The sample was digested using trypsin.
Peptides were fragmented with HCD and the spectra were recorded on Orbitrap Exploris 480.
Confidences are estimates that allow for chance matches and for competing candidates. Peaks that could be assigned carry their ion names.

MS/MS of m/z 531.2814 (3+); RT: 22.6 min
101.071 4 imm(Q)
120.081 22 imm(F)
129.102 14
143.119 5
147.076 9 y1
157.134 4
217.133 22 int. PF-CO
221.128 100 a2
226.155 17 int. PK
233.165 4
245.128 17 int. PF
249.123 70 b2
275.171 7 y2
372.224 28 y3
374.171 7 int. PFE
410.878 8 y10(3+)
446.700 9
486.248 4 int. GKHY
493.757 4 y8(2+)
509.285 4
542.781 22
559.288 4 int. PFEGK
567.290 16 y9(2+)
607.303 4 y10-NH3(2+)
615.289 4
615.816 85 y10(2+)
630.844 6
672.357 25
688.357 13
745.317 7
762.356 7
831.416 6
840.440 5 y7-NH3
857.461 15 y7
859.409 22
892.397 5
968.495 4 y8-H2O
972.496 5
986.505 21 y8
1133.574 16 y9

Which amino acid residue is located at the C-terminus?
Residue: glutamine (Q).

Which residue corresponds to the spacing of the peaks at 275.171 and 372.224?
The residue matching the gap of 97.053 is proline (P), residue mass 97.053.

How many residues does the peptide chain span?
13 residues long.

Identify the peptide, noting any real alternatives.
TFIPFEGKHYPKQ (prob. 99%)